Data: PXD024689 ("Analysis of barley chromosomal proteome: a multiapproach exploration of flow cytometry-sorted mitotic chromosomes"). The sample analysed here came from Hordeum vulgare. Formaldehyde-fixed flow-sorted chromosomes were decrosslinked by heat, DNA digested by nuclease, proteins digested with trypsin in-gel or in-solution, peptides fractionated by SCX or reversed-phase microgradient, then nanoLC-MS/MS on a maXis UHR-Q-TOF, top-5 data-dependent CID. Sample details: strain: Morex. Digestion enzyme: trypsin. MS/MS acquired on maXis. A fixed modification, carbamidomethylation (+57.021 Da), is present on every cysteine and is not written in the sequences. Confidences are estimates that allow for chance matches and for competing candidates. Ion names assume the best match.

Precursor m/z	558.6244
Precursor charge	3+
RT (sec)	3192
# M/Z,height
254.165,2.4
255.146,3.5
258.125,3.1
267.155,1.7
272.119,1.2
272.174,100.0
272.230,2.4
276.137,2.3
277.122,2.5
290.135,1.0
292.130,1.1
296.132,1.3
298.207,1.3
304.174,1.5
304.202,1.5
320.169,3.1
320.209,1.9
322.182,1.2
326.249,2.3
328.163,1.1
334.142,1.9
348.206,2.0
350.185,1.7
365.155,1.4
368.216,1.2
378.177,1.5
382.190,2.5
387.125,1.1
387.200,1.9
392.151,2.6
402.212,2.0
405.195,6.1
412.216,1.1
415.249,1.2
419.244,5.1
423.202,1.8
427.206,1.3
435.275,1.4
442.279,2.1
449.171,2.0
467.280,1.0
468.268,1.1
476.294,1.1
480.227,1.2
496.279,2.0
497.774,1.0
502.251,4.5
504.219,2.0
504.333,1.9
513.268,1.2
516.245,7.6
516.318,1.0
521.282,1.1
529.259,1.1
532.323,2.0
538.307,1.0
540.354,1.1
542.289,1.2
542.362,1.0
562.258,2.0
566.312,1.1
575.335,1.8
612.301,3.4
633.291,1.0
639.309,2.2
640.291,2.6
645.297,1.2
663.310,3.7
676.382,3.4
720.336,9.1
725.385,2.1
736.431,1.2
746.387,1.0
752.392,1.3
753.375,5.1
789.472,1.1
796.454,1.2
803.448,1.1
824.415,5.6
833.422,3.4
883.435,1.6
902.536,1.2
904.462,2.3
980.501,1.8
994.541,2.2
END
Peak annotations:
ion	m/z
y2 +PR	272.174
y3 +D	387.200
y4 +E	516.245
y5 +F	663.310
y6 +G	720.336
y7 +L	833.422
y8 +A	904.462
b2 +QF	276.137
b3 +F	423.202
y2-H2O	254.165
y2-NH3	255.146
y5-H2O	645.297
b2-H2O	258.125
b3-H2O	405.195
b4-H2O	502.251
b5-H2O	639.309
b5-NH3	640.291
b6-H2O	752.392
b6-NH3	753.375
b7-NH3	824.415
b7-H2O^2	412.216
int(FE)	277.122
int(GFE)	334.142
int(PHL)	348.206
int(FPH)	382.190
int(FED)	392.151
int(PHLA)	419.244
int(HLAL)	435.275
int(GFED)	449.171
int(FFPH)	529.259
Peptide matches:
  QFFPHLALGFEDPR [99%]
PTMs: none | Calculated monoisotopic mass: 1672.8362 Da | Matched intensity: 69% | Bonds covered: 9 of 13 | Protein: spermidine synthase (LOC123411768, A0A8I6YNG2) | Species: Hordeum vulgare | Measured neutral mass: 1672.851 Da | Order taken from the database: Q1-F2, P4-L6, P13-R14